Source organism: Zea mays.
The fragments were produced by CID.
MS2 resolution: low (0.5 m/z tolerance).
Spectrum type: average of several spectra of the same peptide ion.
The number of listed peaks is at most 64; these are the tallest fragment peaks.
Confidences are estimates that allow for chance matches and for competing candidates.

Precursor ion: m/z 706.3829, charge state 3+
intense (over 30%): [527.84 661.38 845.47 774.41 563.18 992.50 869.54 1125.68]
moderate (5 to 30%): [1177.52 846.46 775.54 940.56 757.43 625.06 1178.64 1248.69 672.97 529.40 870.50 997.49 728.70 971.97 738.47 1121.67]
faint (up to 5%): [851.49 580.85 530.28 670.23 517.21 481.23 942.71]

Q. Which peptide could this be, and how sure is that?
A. (+229.16)-LGEVGALAGGAFALYEGHR, 99%

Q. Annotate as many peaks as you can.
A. y5 = 661.38, y6 = 774.41, y7 = 845.47, y8 = 992.50, y11 = 1177.52, y12 = 1248.69, y12²⁺ = 625.06, b3 = 529.40, b7 = 869.54, b8 = 940.56, b9 = 997.49, b10²⁺ = 527.84, b11 = 1125.68, b11²⁺ = 563.18, b18²⁺ = 971.97, y4-NH3 = 481.23, y6-NH3 = 757.43, b6-H2O = 738.47, b7-H2O = 851.49, b3 13C = 530.28, y6 13C = 775.54, y7 13C = 846.46, b7 13C = 870.50, y11 13C = 1178.64

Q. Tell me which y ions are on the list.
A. y5, y6, y7, y8, y11 and y12.

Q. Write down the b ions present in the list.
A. b3, b7, b8, b9, b10, b11 and b18.

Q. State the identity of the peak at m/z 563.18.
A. m/z 563.18 corresponds to b11²⁺, i.e. the first 11 residues (LGEVGALAGGA), charge 2+.